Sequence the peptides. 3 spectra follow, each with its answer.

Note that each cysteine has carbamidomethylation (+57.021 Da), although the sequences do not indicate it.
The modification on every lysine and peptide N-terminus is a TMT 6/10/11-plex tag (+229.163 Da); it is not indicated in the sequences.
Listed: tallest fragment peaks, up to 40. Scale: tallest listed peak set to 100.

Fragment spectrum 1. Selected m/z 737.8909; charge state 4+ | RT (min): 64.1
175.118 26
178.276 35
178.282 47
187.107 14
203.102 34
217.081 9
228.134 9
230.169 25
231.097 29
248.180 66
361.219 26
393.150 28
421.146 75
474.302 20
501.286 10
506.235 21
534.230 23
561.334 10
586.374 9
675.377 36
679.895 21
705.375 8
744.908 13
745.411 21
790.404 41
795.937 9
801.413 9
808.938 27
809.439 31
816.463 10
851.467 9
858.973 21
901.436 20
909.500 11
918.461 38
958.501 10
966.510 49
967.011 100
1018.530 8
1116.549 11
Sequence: TEIDKPSQMQVTDVQDNSISVR
Confidence: 0.90
Mass error: +0.6 ppm
Fragment matches:
* 175.118 = y1+
* 361.219 = y3+
* 474.302 = y4+
* 561.334 = y5+
* 675.377 = y6+
* 790.404 = y7+
* 918.461 = y8+
* 744.908 = b9++
* 808.938 = b10++
* 966.510 = b13++
* 901.436 = y8-NH3+
* 586.374 = internal IDK
* 230.169 = cleaved tag
* 745.411 = b9++ iso1
* 809.439 = b10++ iso1
* 967.011 = b13++ iso1

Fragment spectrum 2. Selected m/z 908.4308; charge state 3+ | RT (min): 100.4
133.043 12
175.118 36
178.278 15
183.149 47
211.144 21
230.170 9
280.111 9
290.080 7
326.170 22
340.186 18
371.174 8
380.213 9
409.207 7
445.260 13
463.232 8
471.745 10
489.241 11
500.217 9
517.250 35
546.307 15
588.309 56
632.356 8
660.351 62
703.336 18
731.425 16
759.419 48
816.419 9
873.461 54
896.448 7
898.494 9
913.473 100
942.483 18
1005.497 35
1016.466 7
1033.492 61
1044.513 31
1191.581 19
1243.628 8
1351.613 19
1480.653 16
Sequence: TNTNVNCPIECFMPLDVQADR
Confidence: 0.99
Mass error: -0.4 ppm
Fragment matches:
* 175.118 = y1+
* 489.241 = y4+
* 588.309 = y5+
* 703.336 = y6+
* 816.419 = y7+
* 913.473 = y8+
* 1044.513 = y9+
* 1191.581 = y10+
* 1351.613 = y11+
* 1480.653 = y12+
* 445.260 = b2+
* 546.307 = b3+
* 660.351 = b4+
* 759.419 = b5+
* 873.461 = b6+
* 1033.492 = b7+
* 1243.628 = b9+
* 896.448 = y8-NH3+
* 1016.466 = b7-NH3+
* 632.356 = a4+
* 731.425 = a5+
* 1005.497 = a7+
* 183.149 = internal PI-CO
* 211.144 = internal PI
* 290.080 = internal EC
* 326.170 = internal PLD
* 340.186 = internal PIE
* 371.174 = internal CPI
* 500.217 = internal CPIE
* 133.043 = imm. C(cam)
* 230.170 = cleaved tag

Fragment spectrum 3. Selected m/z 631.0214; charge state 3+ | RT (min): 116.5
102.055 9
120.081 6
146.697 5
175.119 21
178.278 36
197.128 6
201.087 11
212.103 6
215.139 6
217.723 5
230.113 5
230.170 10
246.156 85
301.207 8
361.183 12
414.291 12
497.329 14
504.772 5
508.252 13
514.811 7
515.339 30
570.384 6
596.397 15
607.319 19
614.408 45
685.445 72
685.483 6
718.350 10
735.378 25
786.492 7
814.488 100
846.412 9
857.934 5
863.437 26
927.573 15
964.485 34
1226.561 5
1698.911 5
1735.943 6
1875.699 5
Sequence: ALTVAELTQQVFDAR
Confidence: 0.99
Mass error: +0.5 ppm
Fragment matches:
* 175.119 = y1+
* 246.156 = y2+
* 361.183 = y3+
* 508.252 = y4+
* 607.319 = y5+
* 735.378 = y6+
* 863.437 = y7+
* 964.485 = y8+
* 301.207 = b1+
* 414.291 = b2+
* 515.339 = b3+
* 614.408 = b4+
* 685.445 = b5+
* 814.488 = b6+
* 927.573 = b7+
* 718.350 = y6-NH3+
* 846.412 = y7-NH3+
* 497.329 = b3-H2O+
* 596.397 = b4-H2O+
* 786.492 = a6+
* 197.128 = internal LT-H2O
* 201.087 = internal AE
* 212.103 = internal TQ-H2O
* 215.139 = internal LT
* 230.113 = internal TQ
* 102.055 = imm. E
* 120.081 = imm. F
* 230.170 = cleaved tag

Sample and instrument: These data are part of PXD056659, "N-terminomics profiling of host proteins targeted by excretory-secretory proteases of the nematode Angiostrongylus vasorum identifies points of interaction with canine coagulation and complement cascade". The study covers Canis lupus familiaris and Angiostrongylus vasorum. ProteoMiner enrichment, reduction/alkylation, TMT10plex N-terminal labelling, pooling, trypsin digestion, HPG-ALD polymer negative selection (TAILS), C18 cleanup; nanoLC C18 Orbitrap Fusion Lumos DDA, HCD, positive mode. Conditions of this sample: material: plasma (citrate); health: healthy; tmt channels: Angiostrongylus vasorum ESP-treated and PBS control, 5 dogs each; extract: post-polymer N-terminal peptides (TAILS). The protease used was trypsin. Mass spectrometer: Orbitrap Fusion Lumos. Fragmentation method: HCD.